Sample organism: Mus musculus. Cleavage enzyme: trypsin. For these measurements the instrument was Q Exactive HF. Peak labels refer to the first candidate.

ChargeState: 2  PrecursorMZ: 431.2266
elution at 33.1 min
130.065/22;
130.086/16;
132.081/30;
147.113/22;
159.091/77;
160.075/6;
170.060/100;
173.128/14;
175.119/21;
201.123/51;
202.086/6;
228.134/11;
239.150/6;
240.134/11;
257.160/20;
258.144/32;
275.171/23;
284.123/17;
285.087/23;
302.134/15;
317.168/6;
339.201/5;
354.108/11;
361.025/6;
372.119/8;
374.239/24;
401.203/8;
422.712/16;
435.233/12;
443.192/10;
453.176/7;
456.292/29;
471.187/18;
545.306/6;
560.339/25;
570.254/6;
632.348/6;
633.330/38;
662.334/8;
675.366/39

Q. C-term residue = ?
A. Lysine (K).

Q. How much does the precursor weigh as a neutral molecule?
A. Neutral mass: 860.439 Da; formula: (m/z − 1.00728) × 2.

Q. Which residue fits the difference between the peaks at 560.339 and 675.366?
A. Gap 115.027: aspartate (D), residue mass 115.027.

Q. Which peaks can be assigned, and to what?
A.
* 130.086 = y1-NH3
* 147.113 = y1
* 159.091 = immonium W
* 257.160 = y2-H2O
* 258.144 = y2-NH3
* 275.171 = y2
* 284.123 = int(DSV-H2O)
* 302.134 = int(DSV)
* 374.239 = y3
* 401.203 = int(DSVV)
* 422.712 = p-NH3 2+
* 560.339 = y5
* 675.366 = y6

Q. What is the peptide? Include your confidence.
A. WDSVVQK, probability 99%

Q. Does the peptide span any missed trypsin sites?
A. Zero.

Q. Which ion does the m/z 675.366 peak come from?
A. That peak, m/z 675.366, is y6: the last 6 residues (DSVVQK), charge 1+.